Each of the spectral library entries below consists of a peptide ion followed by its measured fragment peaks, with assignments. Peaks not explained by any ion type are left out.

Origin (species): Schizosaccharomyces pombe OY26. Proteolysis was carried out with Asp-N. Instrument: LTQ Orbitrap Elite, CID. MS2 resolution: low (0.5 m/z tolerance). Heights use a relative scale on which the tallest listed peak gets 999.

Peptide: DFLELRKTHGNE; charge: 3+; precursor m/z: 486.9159
235.1 178 a2
263.1 55 b2
533.7 97 y9-NH3(2+) or y9-H2O(2+)
542.5 207 y9(2+)
590.5 136 b10-H2O(2+) or y10-NH3(2+)
599.0 999 y10(2+)
Match probability: 99%